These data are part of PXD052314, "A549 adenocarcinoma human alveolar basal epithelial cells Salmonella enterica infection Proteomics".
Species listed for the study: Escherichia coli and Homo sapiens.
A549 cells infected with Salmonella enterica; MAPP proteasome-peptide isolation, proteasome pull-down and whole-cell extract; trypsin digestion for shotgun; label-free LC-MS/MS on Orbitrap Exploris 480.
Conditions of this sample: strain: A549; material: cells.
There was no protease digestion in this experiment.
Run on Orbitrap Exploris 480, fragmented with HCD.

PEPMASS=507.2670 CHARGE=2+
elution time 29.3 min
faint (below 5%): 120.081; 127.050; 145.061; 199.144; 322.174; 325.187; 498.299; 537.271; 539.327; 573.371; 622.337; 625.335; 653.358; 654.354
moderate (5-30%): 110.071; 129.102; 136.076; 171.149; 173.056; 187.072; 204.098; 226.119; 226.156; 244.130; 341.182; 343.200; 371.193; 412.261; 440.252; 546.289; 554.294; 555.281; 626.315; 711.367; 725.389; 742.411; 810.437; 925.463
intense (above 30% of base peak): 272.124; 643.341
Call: GDVVPKDVNA, 99%
Modifications: none | Molecular formula: C43H72N12O16 | Matched intensity: 77% | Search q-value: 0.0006 | Observed mass: 1012.519 Da | Residues the ladder does not order: G1-D2, K6-D7, N9-A10
Ions assigned:
ion	m/z
y2	204.10
y5	546.29
y6	643.34
y6(2+)	322.17
y7	742.41
b2	173.06
b3	272.12
b4	371.19
b7	711.37
b8	810.44
y2-NH3	187.07
y6-H2O	625.34
y6-NH3	626.32
y7-NH3	725.39
a2	145.06
a3	244.13
a4	343.20
internal VV-CO	171.15
internal VV	199.14
internal PK	226.16
internal PKD	341.18
internal VPKD	440.25
internal PKDVN	554.29